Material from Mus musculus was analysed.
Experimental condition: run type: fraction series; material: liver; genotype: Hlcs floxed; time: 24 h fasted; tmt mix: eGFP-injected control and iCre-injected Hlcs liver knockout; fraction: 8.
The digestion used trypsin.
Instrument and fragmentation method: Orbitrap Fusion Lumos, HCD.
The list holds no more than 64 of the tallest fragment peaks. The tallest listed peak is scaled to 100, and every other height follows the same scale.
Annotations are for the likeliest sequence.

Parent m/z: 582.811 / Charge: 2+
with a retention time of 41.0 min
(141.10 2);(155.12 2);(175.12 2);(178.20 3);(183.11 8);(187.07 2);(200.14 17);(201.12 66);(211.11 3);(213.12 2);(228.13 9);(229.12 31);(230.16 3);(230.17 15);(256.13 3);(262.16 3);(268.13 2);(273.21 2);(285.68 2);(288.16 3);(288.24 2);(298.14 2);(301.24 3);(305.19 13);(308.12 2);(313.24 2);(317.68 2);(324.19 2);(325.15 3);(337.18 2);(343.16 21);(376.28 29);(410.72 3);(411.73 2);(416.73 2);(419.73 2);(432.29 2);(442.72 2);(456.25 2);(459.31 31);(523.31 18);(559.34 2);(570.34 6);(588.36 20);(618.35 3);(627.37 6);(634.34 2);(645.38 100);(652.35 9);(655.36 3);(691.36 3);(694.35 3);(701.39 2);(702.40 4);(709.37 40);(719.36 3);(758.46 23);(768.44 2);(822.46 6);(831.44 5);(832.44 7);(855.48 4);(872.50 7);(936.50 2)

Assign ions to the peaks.
376.28 y1; 523.31 y2; 652.35 y3; 709.37 y4; 822.46 y5; 411.73 y5^2; 936.50 y6; 229.12 b2; 343.16 b3; 456.25 b4; 459.31 y2-CH4SO; 588.36 y3-CH4SO; 634.34 y3-H2O; 645.38 y4-CH4SO; 691.36 y4-H2O; 758.46 y5-CH4SO; 872.50 y6-CH4SO; 211.11 b2-H2O; 325.15 b3-H2O; 201.12 a2; 187.07 GE internal; 200.14 LN-CO internal; 228.13 LN internal; 230.17 cleaved tag

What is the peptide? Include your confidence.
DLNLGEM(+15.99)K(+229.16) (high, 99%)

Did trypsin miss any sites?
Zero.

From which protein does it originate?
Programmed cell death protein 4 (Pdcd4, Q61823), residues 190 to 197.

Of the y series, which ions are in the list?
y1, y2, y3, y4, y5 and y6.